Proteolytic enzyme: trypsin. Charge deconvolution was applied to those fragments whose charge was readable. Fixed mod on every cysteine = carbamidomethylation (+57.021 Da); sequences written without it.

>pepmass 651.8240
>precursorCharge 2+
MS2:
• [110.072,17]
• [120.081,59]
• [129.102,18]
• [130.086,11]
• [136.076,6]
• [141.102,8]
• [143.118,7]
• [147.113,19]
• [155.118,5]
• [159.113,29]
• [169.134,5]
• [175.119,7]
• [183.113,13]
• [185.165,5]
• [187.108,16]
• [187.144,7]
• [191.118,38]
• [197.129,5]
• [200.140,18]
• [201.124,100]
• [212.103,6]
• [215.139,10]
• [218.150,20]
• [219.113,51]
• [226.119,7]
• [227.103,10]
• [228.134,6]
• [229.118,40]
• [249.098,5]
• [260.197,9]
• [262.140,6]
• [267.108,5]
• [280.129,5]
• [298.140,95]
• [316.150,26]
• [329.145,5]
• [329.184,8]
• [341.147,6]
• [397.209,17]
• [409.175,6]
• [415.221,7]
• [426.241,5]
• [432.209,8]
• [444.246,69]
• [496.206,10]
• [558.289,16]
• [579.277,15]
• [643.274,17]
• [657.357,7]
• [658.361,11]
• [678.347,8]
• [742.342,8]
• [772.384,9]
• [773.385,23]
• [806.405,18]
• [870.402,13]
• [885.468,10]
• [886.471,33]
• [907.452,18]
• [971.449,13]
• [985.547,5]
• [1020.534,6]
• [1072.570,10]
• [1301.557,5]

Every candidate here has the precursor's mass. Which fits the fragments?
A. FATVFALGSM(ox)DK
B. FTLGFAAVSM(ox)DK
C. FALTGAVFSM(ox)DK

Candidate C, FALTGAVFSM(ox)DK.

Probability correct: 0.99
Annotated peaks: y1+ +K 147.11; y2+ +D 262.14; y3+ +M(ox) 409.18; y4+ +S 496.21; y5+ +F 643.27; y6+ +V 742.34; y8+ +GA 870.40; y9+ +T 971.45; b2+ +FA 219.11; y1-H2O+ 129.10; y1-NH3+ 130.09; y4-CH4SO+ 432.21; y5-CH4SO+ 579.28; y6-CH4SO+ 678.35; y8-CH4SO+ 806.41; y9-CH4SO+ 907.45; y10-CH4SO+ 1020.53; a2+ 191.12; int. GAV 228.13; int. TGAV 329.18; immonium F 120.08